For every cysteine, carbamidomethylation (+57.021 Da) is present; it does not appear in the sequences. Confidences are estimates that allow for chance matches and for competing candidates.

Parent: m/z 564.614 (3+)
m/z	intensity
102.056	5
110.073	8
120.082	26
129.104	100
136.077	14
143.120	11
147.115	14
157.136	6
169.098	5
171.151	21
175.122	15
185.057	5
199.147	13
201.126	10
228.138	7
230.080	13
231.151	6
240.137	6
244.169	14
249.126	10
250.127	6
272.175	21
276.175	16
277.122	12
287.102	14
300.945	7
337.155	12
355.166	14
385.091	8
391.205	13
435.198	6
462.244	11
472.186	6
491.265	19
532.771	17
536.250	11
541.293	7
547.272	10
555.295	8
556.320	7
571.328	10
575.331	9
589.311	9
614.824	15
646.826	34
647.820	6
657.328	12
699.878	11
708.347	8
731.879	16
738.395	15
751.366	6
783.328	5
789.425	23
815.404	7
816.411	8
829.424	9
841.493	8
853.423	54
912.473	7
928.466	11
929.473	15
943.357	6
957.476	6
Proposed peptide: DNGIDLSNDKM(ox)AVQR 0.90
Mods: oxidation on M11
Elemental formula: C67H114N22O27S
Cleavages seen: 6 of 14
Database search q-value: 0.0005
Precursor neutral mass: 1690.820 Da
Stretches of unproven order: D1-N2, S7-Q14
Annotated peaks:
175.122 → y_1
532.771 → y_9(2+)
589.311 → y_10(2+)
646.826 → y_11(2+)
731.879 → y_13(2+)
230.080 → b_2
287.102 → b_3
614.824 → y_11-CH4SO(2+)
699.878 → y_13-CH4SO(2+)

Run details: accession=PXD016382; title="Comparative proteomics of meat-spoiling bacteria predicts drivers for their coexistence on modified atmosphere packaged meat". Sample conditions: material: bacterial cells; medium: meat simulation medium; time: exponential growth phase. Proteins were cut into peptides with trypsin. The peptide ions were fragmented by HCD; the mass spectrometer was Q Exactive HF-X.